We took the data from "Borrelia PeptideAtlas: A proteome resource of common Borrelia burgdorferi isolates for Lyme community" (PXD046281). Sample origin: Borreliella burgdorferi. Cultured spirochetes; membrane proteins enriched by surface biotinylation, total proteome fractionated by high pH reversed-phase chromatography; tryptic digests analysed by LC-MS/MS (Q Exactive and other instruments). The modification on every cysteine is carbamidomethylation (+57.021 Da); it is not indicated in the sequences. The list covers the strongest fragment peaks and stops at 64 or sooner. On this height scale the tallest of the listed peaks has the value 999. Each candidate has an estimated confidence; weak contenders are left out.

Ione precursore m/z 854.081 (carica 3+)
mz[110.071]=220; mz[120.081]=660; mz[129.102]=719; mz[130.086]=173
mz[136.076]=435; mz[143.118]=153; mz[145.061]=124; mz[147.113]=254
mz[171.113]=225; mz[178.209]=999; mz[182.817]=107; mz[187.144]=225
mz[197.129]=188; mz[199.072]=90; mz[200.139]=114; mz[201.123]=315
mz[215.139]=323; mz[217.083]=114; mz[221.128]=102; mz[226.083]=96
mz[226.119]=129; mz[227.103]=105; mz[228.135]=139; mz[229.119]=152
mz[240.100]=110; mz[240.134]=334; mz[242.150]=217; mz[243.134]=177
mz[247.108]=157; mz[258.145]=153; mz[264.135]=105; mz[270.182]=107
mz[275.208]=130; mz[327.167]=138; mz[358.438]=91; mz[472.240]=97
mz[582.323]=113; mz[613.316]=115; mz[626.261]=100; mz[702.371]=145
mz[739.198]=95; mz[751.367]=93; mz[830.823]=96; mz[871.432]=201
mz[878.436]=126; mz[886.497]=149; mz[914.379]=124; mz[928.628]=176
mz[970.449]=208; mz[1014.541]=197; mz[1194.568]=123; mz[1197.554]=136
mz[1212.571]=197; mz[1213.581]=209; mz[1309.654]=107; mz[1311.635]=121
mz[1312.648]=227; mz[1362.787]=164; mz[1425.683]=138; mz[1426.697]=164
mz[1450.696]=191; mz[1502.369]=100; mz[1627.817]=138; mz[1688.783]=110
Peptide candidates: no reliable match